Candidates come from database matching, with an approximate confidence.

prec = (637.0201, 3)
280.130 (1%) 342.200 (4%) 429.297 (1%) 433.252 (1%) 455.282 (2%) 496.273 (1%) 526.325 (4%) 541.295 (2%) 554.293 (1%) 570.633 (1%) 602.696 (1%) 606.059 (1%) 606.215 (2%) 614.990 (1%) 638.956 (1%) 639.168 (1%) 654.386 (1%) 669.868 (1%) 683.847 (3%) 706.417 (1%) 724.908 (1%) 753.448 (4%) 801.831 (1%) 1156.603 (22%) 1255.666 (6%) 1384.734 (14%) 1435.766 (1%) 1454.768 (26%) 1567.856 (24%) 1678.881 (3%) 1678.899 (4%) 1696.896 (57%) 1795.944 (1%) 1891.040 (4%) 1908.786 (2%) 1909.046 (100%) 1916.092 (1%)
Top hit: LVEIAQVPK[hydroxyisobutyryl]AHVDEFK
Probability: 35%
Neutral mass: 1908.038 Da
Identified fragments: 1156.603 y9 | 1255.666 y10 | 1454.768 y12 | 1567.856 y13 | 1696.896 y14 | 1795.944 y15 | 342.200 b3 | 455.282 b4 | 526.325 b5 | 654.386 b6 | 753.448 b7 | 683.847 y11-NH3++ | 1678.881 y14-H2O | 1909.046 precursor

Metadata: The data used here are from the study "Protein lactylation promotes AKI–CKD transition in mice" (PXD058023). This sample is of Mus musculus origin. The sample: material: kidney. Peptides were produced with trypsin as the protease. Instrument of acquisition: timsTOF Pro. Fragments with a clear isotope pattern were recalculated as singly charged ions.